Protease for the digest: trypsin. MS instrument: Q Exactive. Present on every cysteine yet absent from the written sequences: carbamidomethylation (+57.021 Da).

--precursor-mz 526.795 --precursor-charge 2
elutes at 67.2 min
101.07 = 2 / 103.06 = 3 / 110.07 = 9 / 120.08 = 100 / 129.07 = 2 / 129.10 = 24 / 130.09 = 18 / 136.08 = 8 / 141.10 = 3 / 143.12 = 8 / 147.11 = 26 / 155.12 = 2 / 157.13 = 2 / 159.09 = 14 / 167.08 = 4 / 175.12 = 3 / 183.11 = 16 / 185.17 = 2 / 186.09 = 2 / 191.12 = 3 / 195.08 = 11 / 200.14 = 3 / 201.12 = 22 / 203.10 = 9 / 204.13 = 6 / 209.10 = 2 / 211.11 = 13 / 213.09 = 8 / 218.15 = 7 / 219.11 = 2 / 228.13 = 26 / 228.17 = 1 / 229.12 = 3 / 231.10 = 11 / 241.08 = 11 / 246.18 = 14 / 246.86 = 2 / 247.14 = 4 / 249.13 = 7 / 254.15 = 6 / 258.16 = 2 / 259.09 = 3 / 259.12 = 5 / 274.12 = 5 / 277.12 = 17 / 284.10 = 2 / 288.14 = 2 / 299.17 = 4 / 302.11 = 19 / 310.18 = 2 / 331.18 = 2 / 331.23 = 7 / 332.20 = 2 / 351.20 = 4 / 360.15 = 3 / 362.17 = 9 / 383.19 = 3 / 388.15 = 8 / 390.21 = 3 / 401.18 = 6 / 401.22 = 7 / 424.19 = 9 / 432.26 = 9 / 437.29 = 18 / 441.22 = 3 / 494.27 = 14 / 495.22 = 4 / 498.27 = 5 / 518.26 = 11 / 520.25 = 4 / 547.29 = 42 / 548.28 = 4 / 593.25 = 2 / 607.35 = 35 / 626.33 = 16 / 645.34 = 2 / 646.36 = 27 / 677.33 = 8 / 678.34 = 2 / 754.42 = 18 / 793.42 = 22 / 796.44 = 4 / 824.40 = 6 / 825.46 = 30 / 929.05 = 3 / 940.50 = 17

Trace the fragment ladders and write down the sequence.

With a charge of 2+, the precursor at m/z 526.795 amounts to 1051.575 Da as a neutral molecule.

For the y series, read from the C-terminus and start from water plus a proton (19.018):
y1 147.11: +128.09 = K
y2 218.15: +71.04 = A
y3 331.23: +113.08 = L/I
y4 494.27: +163.04 = M(+31.99)
y5 607.35: +113.08 = L/I
y6 754.42: +147.07 = F
y7 825.46: +71.04 = A
From the last y ion to the intact peptide (MH+): 227.12 = a gap (could be A + R, or L/I + N, or Q + V, in either order)

Here is the b series, read from the N-terminus and starting from a proton (1.007):
b2 228.13: +227.12 = a gap (could be A + R, or L/I + N, or Q + V, in either order)
b3 299.17: +71.04 = A

Together the steps give [227.12]AFLM[+31.9898]LAK, with each open stretch written as its mass. L = Leu or Ile.

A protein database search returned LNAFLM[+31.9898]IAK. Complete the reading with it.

- LN: calculated 227.127, observed 227.12
The whole peptide comes to 1051.574 Da, against 1051.575 measured.

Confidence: fairly confident
Peak assignments:
- 120.08: immonium F
- 129.10: y1-H2O+
- 130.09: y1-NH3+
- 147.11: y1+
- 200.14: a2+
- 201.12: y2-NH3+
- 211.11: b2-NH3+
- 218.15: y2+
- 228.13: b2+
- 299.17: b3+
- 331.23: y3+
- 332.20: AFL internal
- 390.21: LM[+31.9898]I internal
- 424.19: FLM[+31.9898] internal
- 494.27: y4+
- 495.22: AFLM[+31.9898] internal
- 607.35: y5+
- 754.42: y6+
- 825.46: y7+